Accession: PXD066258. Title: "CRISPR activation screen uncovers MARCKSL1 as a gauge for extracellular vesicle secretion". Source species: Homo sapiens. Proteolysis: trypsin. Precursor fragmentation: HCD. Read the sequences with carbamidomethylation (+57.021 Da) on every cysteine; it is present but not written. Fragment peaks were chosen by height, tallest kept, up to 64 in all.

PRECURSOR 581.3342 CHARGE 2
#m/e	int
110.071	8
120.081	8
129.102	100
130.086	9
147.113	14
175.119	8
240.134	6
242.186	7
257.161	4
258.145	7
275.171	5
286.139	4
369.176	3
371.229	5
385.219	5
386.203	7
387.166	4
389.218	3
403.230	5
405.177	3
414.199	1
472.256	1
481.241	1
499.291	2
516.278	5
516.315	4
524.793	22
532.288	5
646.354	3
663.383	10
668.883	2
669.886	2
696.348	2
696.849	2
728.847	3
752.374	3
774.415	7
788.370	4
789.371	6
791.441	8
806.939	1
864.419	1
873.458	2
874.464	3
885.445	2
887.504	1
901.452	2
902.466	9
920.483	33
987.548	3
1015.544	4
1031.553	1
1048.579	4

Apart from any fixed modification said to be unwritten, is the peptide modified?
No modification to report.

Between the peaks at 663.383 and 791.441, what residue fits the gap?
A gap of 128.058 fits glutamine (Q), residue mass 128.059.

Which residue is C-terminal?
Lysine [K].

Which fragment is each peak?
| m/z | ion |
|---|---|
| 120.081 | F immonium |
| 129.102 | y(1)-H2O |
| 130.086 | y(1)-NH3 |
| 147.113 | y(1) |
| 242.186 | b(2) |
| 257.161 | y(2)-H2O |
| 258.145 | y(2)-NH3 |
| 275.171 | y(2) |
| 371.229 | b(3) |
| 385.219 | y(3)-H2O |
| 386.203 | y(3)-NH3 |
| 387.166 | int EQF-H2O |
| 389.218 | int QFL |
| 403.230 | y(3) |
| 405.177 | int EQF |
| 499.291 | b(4) |
| 516.278 | y(8)-NH3^2+ |
| 516.315 | y(4) |
| 524.793 | y(8)^2+ |
| 646.354 | b(5) |
| 663.383 | y(5) |
| 774.415 | y(6)-NH3 |
| 791.441 | y(6) |
| 887.504 | b(7) |
| 902.466 | y(7)-H2O |
| 920.483 | y(7) |
| 1031.553 | y(8)-NH3 |
| 1048.579 | y(8) |

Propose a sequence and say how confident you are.
1. IKEQFLQQK | firm, 99%